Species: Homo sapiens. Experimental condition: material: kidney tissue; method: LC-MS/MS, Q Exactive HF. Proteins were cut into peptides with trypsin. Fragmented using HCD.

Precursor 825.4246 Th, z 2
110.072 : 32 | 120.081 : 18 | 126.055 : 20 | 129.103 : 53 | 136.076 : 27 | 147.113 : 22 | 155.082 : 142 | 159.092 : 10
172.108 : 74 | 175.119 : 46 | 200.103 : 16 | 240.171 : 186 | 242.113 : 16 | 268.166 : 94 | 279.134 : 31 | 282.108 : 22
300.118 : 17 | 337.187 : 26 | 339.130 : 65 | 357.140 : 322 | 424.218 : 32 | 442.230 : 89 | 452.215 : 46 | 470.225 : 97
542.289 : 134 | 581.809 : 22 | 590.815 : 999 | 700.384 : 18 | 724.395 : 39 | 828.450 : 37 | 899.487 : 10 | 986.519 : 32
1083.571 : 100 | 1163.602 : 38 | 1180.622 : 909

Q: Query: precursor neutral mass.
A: A neutral mass of 1648.835 Da follows from (m/z − 1.00728) × 2.

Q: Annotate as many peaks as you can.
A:
- 110.07: imm H
- 120.08: imm F
- 155.08: int. PG
- 175.12: y1
- 200.10: int. AGA
- 242.11: int. SPG
- 268.17: int. PGI
- 282.11: b3-H2O
- 300.12: b3
- 339.13: b4-H2O
- 357.14: b4
- 442.23: a5
- 452.22: b5-H2O
- 470.23: b5
- 542.29: y10++
- 581.81: y11-H2O++
- 590.82: y11++
- 700.38: y5
- 724.40: y14++
- 828.45: y7
- 899.49: y8
- 986.52: y9
- 1083.57: y10
- 1163.60: y11-NH3
- 1180.62: y11

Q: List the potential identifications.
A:
1. DSPGIPPSAGAHQLFR - almost certain

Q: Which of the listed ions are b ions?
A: b3, b4 and b5.

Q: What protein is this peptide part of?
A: Ribosomal protein S6 kinase alpha-1 (RPS6KA1, Q15418), residues 362 to 377.